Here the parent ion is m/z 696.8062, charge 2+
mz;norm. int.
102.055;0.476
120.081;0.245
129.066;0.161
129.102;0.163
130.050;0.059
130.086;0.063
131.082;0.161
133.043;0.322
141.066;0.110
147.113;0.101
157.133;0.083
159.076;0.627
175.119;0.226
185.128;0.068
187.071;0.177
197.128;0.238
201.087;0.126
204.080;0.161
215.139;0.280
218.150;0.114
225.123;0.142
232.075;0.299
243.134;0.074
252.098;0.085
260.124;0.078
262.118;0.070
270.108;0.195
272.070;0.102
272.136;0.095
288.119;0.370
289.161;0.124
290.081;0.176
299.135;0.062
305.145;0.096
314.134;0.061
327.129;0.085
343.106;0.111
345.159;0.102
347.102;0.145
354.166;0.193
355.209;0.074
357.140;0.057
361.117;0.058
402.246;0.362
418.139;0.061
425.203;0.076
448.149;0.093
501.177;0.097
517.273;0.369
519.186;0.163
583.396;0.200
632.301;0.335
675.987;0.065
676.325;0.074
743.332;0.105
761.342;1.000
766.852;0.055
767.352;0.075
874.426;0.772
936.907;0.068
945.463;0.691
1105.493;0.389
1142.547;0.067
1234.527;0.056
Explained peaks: y1 175.119, y2 289.161, y3 402.246, y4 517.273, y5 632.301, y6 761.342, y7 874.426, y8 945.463, y9 1105.493, y10 1234.527, b2 159.076, b3 288.119, b4 448.149, b5 519.186, y2-NH3 272.136, y6-H2O 743.332, b2-H2O 141.066, b3-H2O 270.108, b5-H2O 501.177, a2 131.082, a3 260.124, int(AI-CO) 157.133, int(AI) 185.128, int(GE) 187.071, int(C[Carbamidomethyl]A-CO) 204.080, int(IE-CO) 215.139, int(IE-H2O) 225.123, int(C[Carbamidomethyl]A) 232.075, int(IE) 243.134, int(EC[Carbamidomethyl]-H2O) 272.070, int(EC[Carbamidomethyl]) 290.081, int(EC[Carbamidomethyl]A-H2O) 343.106, int(C[Carbamidomethyl]AI) 345.159, int(GEC[Carbamidomethyl]) 347.102, int(EC[Carbamidomethyl]A) 361.117, int(GEC[Carbamidomethyl]A) 418.139, immonium E 102.055, immonium C(cam) 133.043
Best candidate: TGEC[Carbamidomethyl]AIEDDLNR [secure]
Modifications: carbamidomethylation on C4
Precursor error: -0.6 ppm
Matched intensity: 77%
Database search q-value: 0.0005
Source protein: Flavodoxin family protein (HA285_08325, A0A7J4MXX5)
Organism: Methanothermobacter thermautotrophicus
Precursor neutral mass: 1391.598 Da
Order not fixed by the main ion series: T1-G2

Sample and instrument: Sample details: organism: SEM1b microbial consortium (Ruminiclostridium thermocellum, Coprothermobacter proteolyticus, Methanothermobacter thermautotrophicus and others); material: cells from culture; medium: spruce cellulose medium; time: 13 h. The sample was digested using trypsin. Fragmentation was carried out by HCD, with Q Exactive as the instrument.